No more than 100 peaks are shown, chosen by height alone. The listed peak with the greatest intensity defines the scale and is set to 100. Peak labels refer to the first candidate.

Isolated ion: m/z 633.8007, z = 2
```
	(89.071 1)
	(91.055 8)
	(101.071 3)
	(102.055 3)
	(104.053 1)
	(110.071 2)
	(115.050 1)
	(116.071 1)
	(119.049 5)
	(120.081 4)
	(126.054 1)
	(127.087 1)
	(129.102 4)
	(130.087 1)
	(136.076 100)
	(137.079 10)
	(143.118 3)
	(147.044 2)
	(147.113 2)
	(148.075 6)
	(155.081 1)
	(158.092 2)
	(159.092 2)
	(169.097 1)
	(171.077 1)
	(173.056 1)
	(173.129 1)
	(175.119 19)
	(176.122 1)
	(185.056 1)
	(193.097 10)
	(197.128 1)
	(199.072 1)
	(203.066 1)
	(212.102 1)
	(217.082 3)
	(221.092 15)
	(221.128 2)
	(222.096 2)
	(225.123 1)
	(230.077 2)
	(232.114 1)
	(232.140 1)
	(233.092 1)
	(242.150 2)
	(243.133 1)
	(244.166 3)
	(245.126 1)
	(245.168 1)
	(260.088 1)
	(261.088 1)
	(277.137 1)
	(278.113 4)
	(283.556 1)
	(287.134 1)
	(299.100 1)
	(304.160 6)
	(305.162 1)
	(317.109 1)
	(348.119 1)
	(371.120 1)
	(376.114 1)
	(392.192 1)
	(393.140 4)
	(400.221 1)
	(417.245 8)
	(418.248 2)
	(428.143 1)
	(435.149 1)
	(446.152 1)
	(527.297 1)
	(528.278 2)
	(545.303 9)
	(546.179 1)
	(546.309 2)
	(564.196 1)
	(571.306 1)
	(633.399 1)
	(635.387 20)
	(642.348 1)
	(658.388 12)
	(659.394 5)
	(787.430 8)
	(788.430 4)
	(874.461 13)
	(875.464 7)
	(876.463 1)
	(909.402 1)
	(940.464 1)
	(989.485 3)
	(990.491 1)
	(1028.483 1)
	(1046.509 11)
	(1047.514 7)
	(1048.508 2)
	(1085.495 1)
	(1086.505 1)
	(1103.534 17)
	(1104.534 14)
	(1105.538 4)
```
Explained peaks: 175.119 y1; 304.160 y2; 417.245 y3; 545.303 y4; 658.388 y5; 787.430 y6; 874.461 y7; 989.485 y8; 1046.509 y9; 1103.534 y10; 221.092 b2; 278.113 b3; 393.140 b4; 158.092 y1-NH3; 287.134 y2-NH3; 400.221 y3-NH3; 527.297 y4-H2O; 528.278 y4-NH3; 193.097 a2; 115.050 int(GG); 173.056 int(GD); 185.056 int(DS-H2O); 199.072 int(SE-H2O); 203.066 int(DS); 217.082 int(SE); 225.123 int(EL-H2O); 230.077 int(GGD); 242.150 int(LQ); 243.133 int(EL); 260.088 int(GDS); 317.109 int(GGDS); 101.071 immonium Q; 102.055 immonium E; 136.076 immonium Y; 137.079 immonium Y M+1; 176.122 y1 M+1; 222.096 b2 M+1; 305.162 y2 M+1; 418.248 y3 M+1; 546.309 y4 M+1; 659.394 y5 M+1; 788.430 y6 M+1; 875.464 y7 M+1; 876.463 y7 M+2; 990.491 y8 M+1; 1047.514 y9 M+1; 1104.534 y10 M+1; 1105.538 y10 M+2
Peptide call: YGGDSELQLER 99%
Mods: none
Mass error: -1.5 ppm
Intensity explained: 78%
Backbone bonds with an ion: 10 of 10
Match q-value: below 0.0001
Neutral mass: 1265.587 Da
Stretches of unproven order: none

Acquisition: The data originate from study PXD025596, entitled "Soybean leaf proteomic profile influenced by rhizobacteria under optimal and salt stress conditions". The analysed material came from Glycine max. Sample conditions: material: leaf; setting: growth chamber, vermiculite; time: 28 days after planting. The peptides come from proteins digested with trypsin. Acquisition was done on Q Exactive HF.